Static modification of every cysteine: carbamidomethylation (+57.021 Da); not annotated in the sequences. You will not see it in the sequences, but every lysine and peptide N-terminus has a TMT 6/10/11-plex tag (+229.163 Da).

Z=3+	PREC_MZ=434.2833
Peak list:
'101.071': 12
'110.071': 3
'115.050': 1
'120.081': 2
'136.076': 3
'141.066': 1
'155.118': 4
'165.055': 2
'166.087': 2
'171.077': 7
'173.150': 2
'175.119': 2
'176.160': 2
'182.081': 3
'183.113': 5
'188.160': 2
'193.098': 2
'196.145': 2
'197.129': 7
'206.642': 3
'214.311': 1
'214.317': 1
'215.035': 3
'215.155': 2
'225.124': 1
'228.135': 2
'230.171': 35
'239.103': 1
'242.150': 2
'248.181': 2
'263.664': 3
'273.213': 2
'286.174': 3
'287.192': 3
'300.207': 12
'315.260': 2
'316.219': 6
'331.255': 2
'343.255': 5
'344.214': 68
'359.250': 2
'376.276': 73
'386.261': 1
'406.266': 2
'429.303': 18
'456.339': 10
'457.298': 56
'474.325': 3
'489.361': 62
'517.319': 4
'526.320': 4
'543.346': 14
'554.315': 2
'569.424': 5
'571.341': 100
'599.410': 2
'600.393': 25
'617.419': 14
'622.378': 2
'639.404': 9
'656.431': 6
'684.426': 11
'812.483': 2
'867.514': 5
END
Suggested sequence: NLNIQLK [0.99]
Monoisotopic mass: 1299.8280 Da
Taxon: Homo sapiens
Observed mass: 1299.828 Da
Peak assignments: 101.071 [immonium Q]; 228.135 [LN internal]; 230.171 [cleaved tag]; 242.150 [IQ internal]; 316.219 [a1]; 344.214 [b1]; 359.250 [y1-NH3]; 376.276 [y1]; 429.303 [a2]; 457.298 [b2]; 489.361 [y2]; 543.346 [a3]; 554.315 [b3-NH3]; 571.341 [b3]; 599.410 [y3-H2O]; 600.393 [y3-NH3]; 617.419 [y3]; 656.431 [a4]; 684.426 [b4]; 812.483 [b5]

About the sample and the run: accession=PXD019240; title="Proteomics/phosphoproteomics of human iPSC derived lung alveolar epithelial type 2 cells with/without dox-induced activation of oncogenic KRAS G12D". Taxon: Homo sapiens. Sample conditions: strain: iPSC line with NKX2-1 GFP and SFTPC tdTomato reporters; material: iPSC-derived alveolar epithelial type 2 cells; genotype: doxycycline-inducible KRAS G12D in AAVS1; extract: whole proteome; tmt mix: doxycycline vs vehicle. The proteins underwent trypsin digestion. Run on Q Exactive HF-X. The peak lists were processed by MaxQuant, which moves fragments of known charge to their 1+ m/z.